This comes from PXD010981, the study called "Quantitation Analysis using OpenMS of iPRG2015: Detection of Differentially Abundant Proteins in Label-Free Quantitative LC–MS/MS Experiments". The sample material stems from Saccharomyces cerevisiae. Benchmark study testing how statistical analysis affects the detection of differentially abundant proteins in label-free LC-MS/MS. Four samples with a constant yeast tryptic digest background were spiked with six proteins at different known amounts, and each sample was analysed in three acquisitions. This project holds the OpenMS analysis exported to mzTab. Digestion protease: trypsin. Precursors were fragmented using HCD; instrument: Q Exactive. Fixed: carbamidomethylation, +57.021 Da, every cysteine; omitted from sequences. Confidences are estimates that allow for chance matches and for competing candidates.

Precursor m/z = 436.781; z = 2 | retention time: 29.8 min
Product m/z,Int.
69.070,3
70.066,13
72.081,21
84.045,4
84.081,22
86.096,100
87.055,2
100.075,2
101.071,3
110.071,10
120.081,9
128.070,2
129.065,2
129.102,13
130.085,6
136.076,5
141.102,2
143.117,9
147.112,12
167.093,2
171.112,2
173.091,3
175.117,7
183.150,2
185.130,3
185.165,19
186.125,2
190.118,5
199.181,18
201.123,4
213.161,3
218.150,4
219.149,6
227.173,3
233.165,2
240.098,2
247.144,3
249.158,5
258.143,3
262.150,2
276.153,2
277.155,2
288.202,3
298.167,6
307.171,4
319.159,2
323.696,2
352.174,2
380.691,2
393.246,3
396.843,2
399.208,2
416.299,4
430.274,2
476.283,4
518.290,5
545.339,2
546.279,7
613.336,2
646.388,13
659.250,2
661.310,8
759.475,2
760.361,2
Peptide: LLKETLR 70%; or IITEIRK 10%; or other 20%
The evidence is split between these peptides.
Measured neutral mass: 871.547 Da
Interpreted peaks for the first candidate:
175.117  y1
288.202  y2
518.290  y4
646.388  y5
323.696  y5²⁺
759.475  y6
227.173  b2
199.181  a2
84.045  E-H2O immonium
84.081  K-NH3 immonium
86.096  L/I immonium